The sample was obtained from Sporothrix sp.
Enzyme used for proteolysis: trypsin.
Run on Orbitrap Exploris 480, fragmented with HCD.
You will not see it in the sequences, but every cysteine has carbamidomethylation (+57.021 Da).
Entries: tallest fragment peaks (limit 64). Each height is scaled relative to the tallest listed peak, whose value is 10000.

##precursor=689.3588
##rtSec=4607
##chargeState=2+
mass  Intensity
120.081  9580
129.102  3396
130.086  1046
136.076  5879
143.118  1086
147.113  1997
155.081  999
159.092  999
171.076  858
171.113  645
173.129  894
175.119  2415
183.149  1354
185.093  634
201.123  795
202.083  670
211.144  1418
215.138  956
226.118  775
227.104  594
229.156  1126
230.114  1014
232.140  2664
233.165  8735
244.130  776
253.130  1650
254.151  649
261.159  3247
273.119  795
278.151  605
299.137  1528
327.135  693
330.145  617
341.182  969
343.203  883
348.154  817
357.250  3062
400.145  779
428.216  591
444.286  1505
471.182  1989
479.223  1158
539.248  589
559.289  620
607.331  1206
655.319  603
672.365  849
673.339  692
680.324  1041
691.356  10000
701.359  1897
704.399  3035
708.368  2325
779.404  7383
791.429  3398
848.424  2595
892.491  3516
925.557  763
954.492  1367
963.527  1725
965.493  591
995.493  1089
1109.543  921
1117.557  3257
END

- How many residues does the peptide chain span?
  Number of residues: 11.

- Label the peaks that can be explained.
  y(1) (147.113), y(3) (357.250), y(4) (444.286), y(6) (704.399), y(7) (791.429), y(8) (954.492), y(9) (1117.557), y(9)^2 (559.289), b(2) (261.159), y(1)-18 (129.102), y(1)-17 (130.086), a(2) (233.165), internal-YSP-18 (330.145), internal-YSP (348.154), imm. F (120.081), imm. Y (136.076)

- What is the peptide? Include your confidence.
  FIYYSPYSPLK [0.99]

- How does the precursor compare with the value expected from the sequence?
  Against the calculated m/z of 689.3581, the error is +1.0 ppm.

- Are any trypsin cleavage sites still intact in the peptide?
  It has none.

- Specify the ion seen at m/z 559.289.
  The peak at m/z 559.289 comes from y(9)^2, that is, the last 9 residues (YYSPYSPLK), charge 2+.